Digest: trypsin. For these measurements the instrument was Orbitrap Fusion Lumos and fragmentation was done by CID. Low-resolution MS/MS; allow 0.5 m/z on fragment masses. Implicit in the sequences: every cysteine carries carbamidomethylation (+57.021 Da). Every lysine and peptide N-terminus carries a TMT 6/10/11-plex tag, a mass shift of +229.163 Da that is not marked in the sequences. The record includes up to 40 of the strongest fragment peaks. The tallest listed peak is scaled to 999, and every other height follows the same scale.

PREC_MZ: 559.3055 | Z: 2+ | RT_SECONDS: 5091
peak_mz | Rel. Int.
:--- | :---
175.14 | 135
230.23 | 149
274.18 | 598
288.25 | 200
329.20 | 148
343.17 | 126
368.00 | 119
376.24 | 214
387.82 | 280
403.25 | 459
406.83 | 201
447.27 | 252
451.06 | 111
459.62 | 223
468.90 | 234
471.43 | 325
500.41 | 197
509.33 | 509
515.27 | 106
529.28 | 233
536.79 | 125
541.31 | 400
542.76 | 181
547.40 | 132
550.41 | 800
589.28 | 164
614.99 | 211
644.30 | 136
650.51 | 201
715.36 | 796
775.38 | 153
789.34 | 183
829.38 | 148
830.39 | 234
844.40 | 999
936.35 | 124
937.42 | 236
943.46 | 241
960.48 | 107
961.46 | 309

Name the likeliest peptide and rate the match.
VAEADEVR
Posterior probability: 98%

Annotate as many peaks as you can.
y1 +R 175.14; y2 +V 274.18; y3 +E 403.25; y5 +AD 589.28; y7 +AE 789.34; b1 +V 329.20; b3 +AE 529.28; b5 +AD 715.36; b6 +E 844.40; b7 +V 943.46; p-18^2 550.41

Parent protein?
Plectin (Plec, P30427), residues 3150 to 3157; it is shared, with other genes numbering 1.

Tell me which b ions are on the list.
b1, b3, b5, b6 and b7.

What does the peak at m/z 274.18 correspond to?
The peak at m/z 274.18 belongs to y2, i.e. the last 2 residues (VR), charge 1+.

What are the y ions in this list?
y1, y2, y3, y5 and y7.